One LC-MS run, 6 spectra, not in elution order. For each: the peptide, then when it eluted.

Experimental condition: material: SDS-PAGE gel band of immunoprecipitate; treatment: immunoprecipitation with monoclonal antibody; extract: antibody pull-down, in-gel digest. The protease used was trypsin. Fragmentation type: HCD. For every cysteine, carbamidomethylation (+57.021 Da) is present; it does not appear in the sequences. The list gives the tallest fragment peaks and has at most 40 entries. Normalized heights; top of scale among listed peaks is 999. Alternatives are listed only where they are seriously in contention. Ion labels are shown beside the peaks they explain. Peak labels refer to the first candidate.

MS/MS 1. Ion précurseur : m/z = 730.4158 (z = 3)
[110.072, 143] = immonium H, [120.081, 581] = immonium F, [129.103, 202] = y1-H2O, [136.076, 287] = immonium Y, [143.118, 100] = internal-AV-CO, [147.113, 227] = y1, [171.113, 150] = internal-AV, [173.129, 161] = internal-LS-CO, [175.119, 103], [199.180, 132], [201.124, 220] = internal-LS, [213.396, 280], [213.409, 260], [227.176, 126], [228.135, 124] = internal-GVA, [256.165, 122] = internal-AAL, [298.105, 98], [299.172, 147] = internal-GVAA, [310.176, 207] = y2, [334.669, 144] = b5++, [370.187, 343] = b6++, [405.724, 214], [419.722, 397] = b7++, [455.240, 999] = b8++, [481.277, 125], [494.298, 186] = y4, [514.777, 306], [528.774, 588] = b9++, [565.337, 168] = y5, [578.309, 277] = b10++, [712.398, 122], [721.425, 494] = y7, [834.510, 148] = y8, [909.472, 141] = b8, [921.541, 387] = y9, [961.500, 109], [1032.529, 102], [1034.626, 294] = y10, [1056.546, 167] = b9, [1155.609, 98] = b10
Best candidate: LRNHM[Oxidation]AVAFVLSLGVAALYK
How sure: confident, 99%
Retention time: 59.9 min

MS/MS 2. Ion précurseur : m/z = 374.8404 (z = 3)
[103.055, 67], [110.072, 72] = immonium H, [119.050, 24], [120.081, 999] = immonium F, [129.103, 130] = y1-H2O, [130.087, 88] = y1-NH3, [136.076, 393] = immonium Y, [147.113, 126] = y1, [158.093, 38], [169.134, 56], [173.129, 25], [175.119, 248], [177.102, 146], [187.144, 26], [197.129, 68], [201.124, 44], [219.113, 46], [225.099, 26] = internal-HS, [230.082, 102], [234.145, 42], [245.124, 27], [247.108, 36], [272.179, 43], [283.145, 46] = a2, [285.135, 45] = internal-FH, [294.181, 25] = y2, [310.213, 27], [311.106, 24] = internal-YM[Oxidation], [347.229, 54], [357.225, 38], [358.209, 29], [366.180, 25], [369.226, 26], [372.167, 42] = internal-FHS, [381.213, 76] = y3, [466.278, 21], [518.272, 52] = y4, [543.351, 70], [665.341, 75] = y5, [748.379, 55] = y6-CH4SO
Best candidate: FYM[Oxidation]FHSFK
How sure: confident, 99%
Retention time: 40.2 min

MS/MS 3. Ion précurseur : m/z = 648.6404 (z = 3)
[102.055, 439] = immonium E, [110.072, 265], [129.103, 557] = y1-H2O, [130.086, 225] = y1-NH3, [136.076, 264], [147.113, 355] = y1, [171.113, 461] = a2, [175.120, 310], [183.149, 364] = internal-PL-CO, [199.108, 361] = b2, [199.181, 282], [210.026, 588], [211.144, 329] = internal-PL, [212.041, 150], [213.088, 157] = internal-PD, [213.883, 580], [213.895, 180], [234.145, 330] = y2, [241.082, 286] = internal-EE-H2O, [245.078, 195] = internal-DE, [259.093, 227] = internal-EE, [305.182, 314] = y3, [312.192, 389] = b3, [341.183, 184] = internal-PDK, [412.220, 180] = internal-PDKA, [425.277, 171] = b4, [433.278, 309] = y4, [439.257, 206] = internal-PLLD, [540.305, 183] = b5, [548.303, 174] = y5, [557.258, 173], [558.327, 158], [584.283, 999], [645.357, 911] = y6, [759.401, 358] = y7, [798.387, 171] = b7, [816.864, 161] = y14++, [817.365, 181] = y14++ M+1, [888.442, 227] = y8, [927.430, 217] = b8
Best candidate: TPLLDEEEEENPDKASK
How sure: confident, 99%
Retention time: 34.3 min

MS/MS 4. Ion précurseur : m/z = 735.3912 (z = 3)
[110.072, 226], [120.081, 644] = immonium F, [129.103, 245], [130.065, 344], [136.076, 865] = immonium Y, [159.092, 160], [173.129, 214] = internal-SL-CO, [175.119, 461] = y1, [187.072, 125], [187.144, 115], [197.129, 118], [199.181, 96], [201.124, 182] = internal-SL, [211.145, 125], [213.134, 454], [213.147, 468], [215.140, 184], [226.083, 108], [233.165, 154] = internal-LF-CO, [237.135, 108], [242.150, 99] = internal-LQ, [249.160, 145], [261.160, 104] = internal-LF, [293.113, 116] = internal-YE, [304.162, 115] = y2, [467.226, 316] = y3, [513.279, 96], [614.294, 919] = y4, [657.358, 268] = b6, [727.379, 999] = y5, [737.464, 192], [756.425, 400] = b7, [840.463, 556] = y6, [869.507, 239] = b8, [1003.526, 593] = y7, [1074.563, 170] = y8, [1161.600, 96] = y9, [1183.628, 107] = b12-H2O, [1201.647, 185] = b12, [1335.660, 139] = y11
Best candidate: KASLQEVLSSSAYLLFYER
How sure: confident, 99%
Retention time: 63.4 min

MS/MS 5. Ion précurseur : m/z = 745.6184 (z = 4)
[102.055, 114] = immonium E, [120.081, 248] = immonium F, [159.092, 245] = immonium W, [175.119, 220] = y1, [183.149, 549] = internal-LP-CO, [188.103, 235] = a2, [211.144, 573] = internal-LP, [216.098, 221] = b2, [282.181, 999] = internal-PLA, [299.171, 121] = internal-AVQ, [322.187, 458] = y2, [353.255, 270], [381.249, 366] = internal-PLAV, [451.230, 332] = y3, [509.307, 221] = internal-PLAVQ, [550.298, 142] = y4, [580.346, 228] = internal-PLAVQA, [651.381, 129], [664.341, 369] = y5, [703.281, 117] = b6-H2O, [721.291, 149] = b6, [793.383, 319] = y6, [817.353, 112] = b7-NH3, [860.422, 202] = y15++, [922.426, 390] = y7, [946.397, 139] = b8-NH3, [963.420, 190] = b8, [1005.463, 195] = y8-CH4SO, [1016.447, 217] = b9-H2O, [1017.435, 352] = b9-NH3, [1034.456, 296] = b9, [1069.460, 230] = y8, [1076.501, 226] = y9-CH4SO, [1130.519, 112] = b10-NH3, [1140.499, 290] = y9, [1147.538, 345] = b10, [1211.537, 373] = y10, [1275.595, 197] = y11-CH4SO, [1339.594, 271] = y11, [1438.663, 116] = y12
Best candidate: NTWGDFLEAILPLAVQAAM[Oxidation]EENVEFR
How sure: confident, 99%
Retention time: 68.4 min

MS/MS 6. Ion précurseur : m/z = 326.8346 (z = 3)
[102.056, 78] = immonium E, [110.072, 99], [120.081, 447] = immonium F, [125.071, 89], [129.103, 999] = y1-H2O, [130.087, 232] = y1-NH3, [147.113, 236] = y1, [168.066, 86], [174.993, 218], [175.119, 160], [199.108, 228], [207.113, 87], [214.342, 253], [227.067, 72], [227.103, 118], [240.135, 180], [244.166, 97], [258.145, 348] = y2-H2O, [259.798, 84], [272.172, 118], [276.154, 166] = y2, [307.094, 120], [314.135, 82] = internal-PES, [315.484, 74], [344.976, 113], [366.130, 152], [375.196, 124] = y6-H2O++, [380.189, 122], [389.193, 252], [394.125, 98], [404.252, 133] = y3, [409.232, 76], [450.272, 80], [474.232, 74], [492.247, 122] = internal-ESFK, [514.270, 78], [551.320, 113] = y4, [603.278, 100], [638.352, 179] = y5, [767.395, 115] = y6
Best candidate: NPESFKEK
How sure: confident, 99%
Retention time: 23.4 min